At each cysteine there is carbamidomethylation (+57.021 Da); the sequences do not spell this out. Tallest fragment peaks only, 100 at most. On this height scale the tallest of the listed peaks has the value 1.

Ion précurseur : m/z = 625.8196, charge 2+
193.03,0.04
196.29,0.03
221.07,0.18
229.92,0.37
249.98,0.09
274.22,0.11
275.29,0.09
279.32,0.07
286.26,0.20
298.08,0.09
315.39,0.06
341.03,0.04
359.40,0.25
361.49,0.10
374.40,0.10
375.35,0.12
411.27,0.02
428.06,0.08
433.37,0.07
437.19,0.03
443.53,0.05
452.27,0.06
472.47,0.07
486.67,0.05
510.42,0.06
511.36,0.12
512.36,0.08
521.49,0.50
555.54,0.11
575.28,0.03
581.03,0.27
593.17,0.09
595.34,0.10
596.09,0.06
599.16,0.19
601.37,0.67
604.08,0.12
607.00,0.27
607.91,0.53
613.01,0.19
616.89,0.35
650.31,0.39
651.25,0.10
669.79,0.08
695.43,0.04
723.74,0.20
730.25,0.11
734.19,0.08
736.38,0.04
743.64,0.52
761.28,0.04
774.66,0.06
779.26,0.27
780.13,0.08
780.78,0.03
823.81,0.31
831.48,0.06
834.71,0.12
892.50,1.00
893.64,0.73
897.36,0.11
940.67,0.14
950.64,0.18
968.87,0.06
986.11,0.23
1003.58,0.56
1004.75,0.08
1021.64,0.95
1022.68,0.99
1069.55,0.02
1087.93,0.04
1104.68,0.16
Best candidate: TKELEECLTK
Estimated confidence: 99%
Molecular formula: C52H91N13O20S; Precursor error: +1.8 ppm; Share of listed intensity explained: 47%; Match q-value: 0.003; Observed mass: 1249.625 Da
Fragment ions: 361.49 [y3], 521.49 [y4], 650.31 [y5], 779.26 [y6], 892.50 [y7], 1021.64 [y8], 511.36 [y8++], 575.28 [y9++], 359.40 [b3], 472.47 [b4], 601.37 [b5], 730.25 [b6], 1003.58 [b8], 1104.68 [b9], 761.28 [y6-H2O], 616.89 [prec-H2O++], 651.25 [y5 isotope], 780.13 [y6 isotope], 893.64 [y7 isotope], 1004.75 [b8 isotope]

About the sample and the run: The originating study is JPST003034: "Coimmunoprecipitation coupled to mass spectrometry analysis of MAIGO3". Sampled organism(s): Arabidopsis thaliana. The sample was digested using trypsin. Spectra were acquired by CID fragmentation; the instrument was LTQ Orbitrap. Fragments were measured at unit resolution, so match them within 0.5 m/z.